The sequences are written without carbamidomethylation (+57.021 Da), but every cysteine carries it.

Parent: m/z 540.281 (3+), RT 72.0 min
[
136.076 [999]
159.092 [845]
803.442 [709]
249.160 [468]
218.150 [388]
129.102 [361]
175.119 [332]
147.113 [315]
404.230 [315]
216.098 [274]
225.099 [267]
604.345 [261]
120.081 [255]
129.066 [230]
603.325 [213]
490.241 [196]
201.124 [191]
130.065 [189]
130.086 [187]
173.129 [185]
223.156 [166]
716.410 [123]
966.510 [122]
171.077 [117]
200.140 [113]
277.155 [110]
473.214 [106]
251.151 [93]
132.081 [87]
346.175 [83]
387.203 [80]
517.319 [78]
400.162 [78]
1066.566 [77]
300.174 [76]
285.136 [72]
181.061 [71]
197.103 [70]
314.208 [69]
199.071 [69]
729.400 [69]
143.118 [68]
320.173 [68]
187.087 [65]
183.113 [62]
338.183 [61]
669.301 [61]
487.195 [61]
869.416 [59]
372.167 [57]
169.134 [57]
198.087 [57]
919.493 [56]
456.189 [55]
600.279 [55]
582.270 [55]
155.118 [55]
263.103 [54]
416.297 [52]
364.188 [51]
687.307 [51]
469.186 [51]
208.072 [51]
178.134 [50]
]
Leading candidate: TNLSHFDSLSLWAK (prob. 0.99)
PTMs: none
Formula: C74H111N19O22
Matched intensity: 41%
Cleavages seen: 8 of 13
Protein match: Uncharacterized protein (TDE_1327, Q73N29)
Residues: 40-53
Organism: Treponema denticola
Residues whose order the peaks leave open: T1-N2, L3-H5, D7-L9
Peak annotations:
immonium F 120.081
y1-H2O 129.102
y1-NH3 130.086
y1 147.113
immonium W 159.092
b2-H2O 198.087
b2-NH3 199.071
y2-H2O 200.140
y2-NH3 201.124
b2 216.098
y2 218.150
internal LSL 314.208
internal LSH-H2O 320.173
internal LSH 338.183
internal SHF 372.167
y3-NH3 387.203
internal HFD 400.162
y3 404.230
internal SHFD 487.195
y4 517.319
y5 604.345
y8 919.493
y9 1066.566

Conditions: The sample was obtained from Treponema denticola ATCC 35405. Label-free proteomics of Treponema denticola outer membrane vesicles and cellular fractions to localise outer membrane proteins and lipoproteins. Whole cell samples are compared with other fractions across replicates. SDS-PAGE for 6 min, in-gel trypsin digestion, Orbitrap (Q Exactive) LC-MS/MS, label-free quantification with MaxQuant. Experimental condition: strain: ATCC 35405. Protein digestion was performed with trypsin. Peptides were fragmented with HCD and the spectra were recorded on Q Exactive.